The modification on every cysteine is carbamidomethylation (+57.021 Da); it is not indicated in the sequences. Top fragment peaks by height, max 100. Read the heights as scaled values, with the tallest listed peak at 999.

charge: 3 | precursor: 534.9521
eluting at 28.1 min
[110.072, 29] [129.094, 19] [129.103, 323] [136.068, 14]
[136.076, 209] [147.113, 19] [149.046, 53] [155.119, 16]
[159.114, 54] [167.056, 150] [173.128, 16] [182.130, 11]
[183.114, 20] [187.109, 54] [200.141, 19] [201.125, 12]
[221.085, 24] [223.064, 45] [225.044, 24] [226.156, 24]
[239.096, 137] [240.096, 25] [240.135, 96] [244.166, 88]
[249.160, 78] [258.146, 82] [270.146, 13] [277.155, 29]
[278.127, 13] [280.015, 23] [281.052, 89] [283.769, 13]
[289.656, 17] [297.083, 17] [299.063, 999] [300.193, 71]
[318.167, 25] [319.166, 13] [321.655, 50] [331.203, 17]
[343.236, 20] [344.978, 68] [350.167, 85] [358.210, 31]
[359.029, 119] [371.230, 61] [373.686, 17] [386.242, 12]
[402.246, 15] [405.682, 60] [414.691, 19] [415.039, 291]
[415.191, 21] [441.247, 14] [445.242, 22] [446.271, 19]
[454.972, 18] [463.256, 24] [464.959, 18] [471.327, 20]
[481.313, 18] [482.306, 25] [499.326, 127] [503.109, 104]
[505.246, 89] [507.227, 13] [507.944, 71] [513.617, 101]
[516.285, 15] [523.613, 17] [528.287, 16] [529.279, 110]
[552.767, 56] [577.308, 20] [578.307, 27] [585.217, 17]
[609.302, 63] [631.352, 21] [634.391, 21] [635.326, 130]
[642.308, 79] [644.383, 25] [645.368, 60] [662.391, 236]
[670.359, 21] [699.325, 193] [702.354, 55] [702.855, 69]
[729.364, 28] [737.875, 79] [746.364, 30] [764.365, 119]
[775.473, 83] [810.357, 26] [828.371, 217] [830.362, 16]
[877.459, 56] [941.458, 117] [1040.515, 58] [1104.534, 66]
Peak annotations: y1-18 at 129.10, b6 at 662.39, y7 at 828.37, imm. Y at 136.08, y6 at 699.33, y6-64 at 635.33, b5 at 499.33, y8 at 941.46, p-17^3+ at 529.28, p-64^3+ at 513.62, int ASV-18 at 240.14, y4 at 505.25, y2 at 244.17, y6^2+ at 350.17, b7 at 775.47, int ASV at 258.15, y5 at 642.31, y13^2+ at 737.88, int SVL at 300.19, y12^2+ isotope at 702.86, y9 at 1104.53, y10^2+ at 609.30, int ASVL at 371.23, y7-18^2+ at 405.68, b6-17 at 645.37, y9-64 at 1040.52, y9^2+ at 552.77, y8-64 at 877.46, y12^2+ at 702.35, y5^2+ at 321.66, y3 at 358.21, imm. H at 110.07, y13-17^2+ at 729.36, y5-64 at 578.31, y7-18 at 810.36, b6-18 at 644.38, b5-17 at 482.31, y6-64^2+ at 318.17, int SVLY at 463.26, y2-18 at 226.16, a6 at 634.39, y12-64^2+ at 670.36, y10-64^2+ at 577.31, b2-17 at 183.11, y1 at 147.11, b2 at 200.14, y7^2+ at 414.69, b5-18 at 481.31, y5-64^2+ at 289.66, y4-64 at 441.25, b3-17 at 270.15, b4 at 386.24, b2-18 at 182.13
Likeliest peptide: KASVLYIEGHM(ox)NPK
Estimated probability: 99%
Lower-ranked matches: n/a
Intensity explained: 55% | Cleavages seen: 12 of 13 | Precursor neutral mass: 1601.834 Da

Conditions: Organism(s): Homo sapiens. Enzyme used for proteolysis: trypsin. Fragmentation was done with HCD.